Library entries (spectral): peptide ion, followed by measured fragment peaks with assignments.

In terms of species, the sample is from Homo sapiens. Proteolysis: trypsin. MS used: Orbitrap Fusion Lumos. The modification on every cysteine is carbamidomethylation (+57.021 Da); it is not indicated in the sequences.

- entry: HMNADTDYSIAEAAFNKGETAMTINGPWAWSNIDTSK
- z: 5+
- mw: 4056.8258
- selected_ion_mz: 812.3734
#m/z	RA	annotation
120.08	0.226	immonium F
130.07	0.163
136.08	0.369	immonium Y
159.09	0.461
183.15	0.089
197.13	0.154
201.09	0.177	int(AE)
211.14	0.100
212.10	0.185
269.11	0.122	b2
276.13	0.102
284.14	0.111	int(PW)
297.19	0.103
325.19	0.249
335.19	0.135	y3
357.18	0.213
450.22	0.236	y4
454.19	0.098	b4
488.22	0.093
509.19	0.218	b9-H2O^2
518.20	0.117	b9^2
563.31	0.110	y5
565.73	0.158	b10-H2O^2
569.22	0.089	b5
569.31	0.100
610.26	0.149	b11^2
652.82	0.138	y11^2
670.26	0.125	b6
677.35	0.210	y6
694.37	0.091
714.44	0.279
744.88	0.090
748.36	0.099
757.35	0.101
764.38	0.792	y7
785.29	0.435	b7
795.37	0.124
828.39	0.183
851.42	0.158
859.93	0.160
869.44	0.099
899.42	0.218
933.48	0.098
948.35	0.296	b8
950.46	1.000	y8
992.51	0.089
1012.51	0.173
1017.37	0.822	b9-H2O
1021.50	0.552	y9
1033.47	0.094
1035.38	0.518	b9
1075.47	0.089
1148.47	0.284	b10
1186.52	0.102
1201.69	0.129
1207.58	0.124	y10
1219.51	0.158	b11
1222.66	0.188
1304.63	0.206	y11
1348.55	0.090	b12
1361.65	0.140	y12
1427.86	0.126
1475.70	0.093	y13
1476.69	0.120	y13 isotope
END
Estimated probability: 99%